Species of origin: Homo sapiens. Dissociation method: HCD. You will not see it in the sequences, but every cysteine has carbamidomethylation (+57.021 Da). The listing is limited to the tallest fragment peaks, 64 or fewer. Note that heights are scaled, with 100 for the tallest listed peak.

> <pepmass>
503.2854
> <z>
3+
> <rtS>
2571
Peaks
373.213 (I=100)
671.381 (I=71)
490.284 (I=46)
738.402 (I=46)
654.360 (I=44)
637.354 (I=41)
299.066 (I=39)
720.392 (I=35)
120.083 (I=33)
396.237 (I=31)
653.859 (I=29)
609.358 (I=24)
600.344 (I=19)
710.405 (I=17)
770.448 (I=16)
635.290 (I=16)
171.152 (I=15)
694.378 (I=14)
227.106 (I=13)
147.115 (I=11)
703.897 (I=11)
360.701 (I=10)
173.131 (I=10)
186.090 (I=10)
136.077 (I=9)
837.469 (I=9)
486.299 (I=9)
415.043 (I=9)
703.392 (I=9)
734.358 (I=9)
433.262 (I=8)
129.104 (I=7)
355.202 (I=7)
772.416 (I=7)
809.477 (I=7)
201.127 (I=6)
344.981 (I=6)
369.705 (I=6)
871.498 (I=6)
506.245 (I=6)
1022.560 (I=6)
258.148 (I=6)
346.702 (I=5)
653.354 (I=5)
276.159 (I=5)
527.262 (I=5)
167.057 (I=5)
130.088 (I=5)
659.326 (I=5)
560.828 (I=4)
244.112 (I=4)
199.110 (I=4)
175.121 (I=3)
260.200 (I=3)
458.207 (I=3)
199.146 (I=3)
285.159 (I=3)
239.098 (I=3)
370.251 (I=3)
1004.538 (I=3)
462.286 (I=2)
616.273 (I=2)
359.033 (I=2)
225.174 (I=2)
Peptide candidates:
- RLYGFTVANIPEK | 0.99
PTMs: none
Chemical formula: C70H110N18O19
Monoisotopic mass: 1506.8195 Da
Protein match: Speriolin-like protein (SPATC1L, Q9H0A9)
Protein positions: 217-229
Species: Homo sapiens
Fragment ions: 120.083 -> immonium F, 129.104 -> y1-H2O, 130.088 -> y1-NH3, 136.077 -> immonium Y, 147.115 -> y1, 173.131 -> internal TV-CO, 186.090 -> internal AN, 199.110 -> internal PE-CO, 201.127 -> internal TV, 227.106 -> internal PE, 258.148 -> y2-H2O, 276.159 -> y2, 285.159 -> internal VAN, 355.202 -> y3-H2O, 360.701 -> b6-H2O++, 369.705 -> b6++, 373.213 -> y3, 433.262 -> b3, 462.286 -> a4, 486.299 -> y4, 490.284 -> b4, 600.344 -> y5, 609.358 -> a5, 637.354 -> b5, 654.360 -> y6-NH3, 671.381 -> y6, 710.405 -> a6, 720.392 -> b6-H2O, 738.402 -> b6, 770.448 -> y7, 809.477 -> a7, 837.469 -> b7, 871.498 -> y8, 1004.538 -> b9-H2O, 1022.560 -> b9